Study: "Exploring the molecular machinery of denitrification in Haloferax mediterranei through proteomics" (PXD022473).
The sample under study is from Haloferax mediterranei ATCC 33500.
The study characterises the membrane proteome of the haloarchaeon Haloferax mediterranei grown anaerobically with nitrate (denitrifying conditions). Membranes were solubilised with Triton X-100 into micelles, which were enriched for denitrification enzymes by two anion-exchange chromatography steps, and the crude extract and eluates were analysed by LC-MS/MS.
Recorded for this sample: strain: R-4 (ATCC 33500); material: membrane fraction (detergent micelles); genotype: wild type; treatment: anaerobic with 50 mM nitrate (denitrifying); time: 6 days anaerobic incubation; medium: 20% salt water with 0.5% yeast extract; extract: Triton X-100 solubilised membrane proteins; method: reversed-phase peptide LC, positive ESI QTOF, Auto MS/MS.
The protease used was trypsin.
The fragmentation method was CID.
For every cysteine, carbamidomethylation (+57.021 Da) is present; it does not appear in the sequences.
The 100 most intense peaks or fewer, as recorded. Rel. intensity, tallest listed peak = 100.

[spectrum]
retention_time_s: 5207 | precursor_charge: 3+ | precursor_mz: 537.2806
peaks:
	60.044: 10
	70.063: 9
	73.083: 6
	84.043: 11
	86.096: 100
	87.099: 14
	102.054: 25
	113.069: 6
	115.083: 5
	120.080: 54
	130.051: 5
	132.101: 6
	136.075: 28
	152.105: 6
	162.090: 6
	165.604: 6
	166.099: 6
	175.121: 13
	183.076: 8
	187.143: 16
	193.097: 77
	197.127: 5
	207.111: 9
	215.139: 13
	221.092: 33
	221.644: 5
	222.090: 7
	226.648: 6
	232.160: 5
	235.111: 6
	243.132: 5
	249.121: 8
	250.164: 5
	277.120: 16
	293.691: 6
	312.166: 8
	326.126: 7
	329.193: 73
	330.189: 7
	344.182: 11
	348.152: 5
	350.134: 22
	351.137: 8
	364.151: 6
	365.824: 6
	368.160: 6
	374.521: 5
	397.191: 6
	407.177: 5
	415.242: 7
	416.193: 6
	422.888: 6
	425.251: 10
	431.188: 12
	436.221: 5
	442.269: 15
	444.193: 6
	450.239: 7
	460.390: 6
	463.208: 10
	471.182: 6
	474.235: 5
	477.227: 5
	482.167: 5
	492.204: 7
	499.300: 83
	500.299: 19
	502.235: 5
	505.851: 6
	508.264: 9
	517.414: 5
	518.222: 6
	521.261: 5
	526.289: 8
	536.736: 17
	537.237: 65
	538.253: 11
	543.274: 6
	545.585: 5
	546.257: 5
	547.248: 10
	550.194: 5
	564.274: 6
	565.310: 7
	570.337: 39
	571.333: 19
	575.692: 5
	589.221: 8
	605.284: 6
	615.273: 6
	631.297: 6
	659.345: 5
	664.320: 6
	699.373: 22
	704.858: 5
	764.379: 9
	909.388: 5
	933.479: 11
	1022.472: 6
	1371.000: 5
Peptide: GYELTLSFEAGLPGR
Confidence in the match: 0.99
Not ruled out: none
Chemical formula: C73H112N18O23
Calculated mass: 1608.8148 Da
Bond coverage: 11 of 14
From protein: Lipoprotein (HFX_0491, I3R1W2)
Organism: Haloferax mediterranei
Measured neutral mass: 1608.820 Da
Explained peaks:
60.044 → S immonium
70.063 → P immonium
84.043 → E-H2O immonium
86.096 → L/I immonium
87.099 → L/I immonium M+1
102.054 → E immonium
120.080 → F immonium
136.075 → Y immonium
175.121 → y1
187.143 → LT-CO internal
193.097 → a2
197.127 → LT-H2O internal
215.139 → LT internal
221.092 → b2
221.644 → y4++
243.132 → EL internal
277.120 → FE internal
312.166 → y3-NH3
329.193 → y3
344.182 → ELT internal
350.134 → b3
351.137 → b3 M+1
364.151 → SFE internal
425.251 → y4-NH3
442.269 → y4
499.300 → y5
500.299 → y5 M+1
546.257 → b5-H2O
564.274 → b5
565.310 → y11-H2O++
570.337 → y6
659.345 → b6-H2O
699.373 → y7
764.379 → b7
933.479 → y9
1022.472 → b9-H2O